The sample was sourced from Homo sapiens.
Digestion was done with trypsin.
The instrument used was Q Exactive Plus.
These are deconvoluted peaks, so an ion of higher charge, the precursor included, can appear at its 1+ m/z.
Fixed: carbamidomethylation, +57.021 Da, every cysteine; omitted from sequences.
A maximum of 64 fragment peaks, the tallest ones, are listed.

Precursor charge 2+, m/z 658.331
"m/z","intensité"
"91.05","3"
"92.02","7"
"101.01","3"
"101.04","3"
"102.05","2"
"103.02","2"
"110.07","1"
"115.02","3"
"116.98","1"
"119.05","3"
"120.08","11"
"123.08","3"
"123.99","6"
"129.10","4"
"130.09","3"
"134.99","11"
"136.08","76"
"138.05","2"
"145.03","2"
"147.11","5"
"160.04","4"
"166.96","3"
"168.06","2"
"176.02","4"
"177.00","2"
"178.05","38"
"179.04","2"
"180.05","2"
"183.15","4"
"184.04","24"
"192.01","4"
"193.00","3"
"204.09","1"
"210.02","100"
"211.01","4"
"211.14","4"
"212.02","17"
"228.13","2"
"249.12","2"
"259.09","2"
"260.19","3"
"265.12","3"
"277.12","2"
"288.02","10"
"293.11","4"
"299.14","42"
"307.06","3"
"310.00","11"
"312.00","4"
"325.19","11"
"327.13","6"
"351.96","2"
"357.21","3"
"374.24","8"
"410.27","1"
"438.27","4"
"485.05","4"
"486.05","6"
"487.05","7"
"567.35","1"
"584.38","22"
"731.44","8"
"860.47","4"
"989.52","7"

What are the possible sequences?
YYEEFPINLK
Certainty: 0.99
Close rivals: none

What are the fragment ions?
136.08 (imm(Y)), 299.14 (a2), 584.38 (y5), 325.19 (PIN internal), 120.08 (imm(F)), 731.44 (y6), 374.24 (y3), 989.52 (y8), 327.13 (b2), 147.11 (y1), 129.10 (y1-H2O), 438.27 (PINL internal), 860.47 (y7), 357.21 (y3-NH3), 130.09 (y1-NH3), 260.19 (y2), 102.05 (imm(E)), 567.35 (y5-NH3)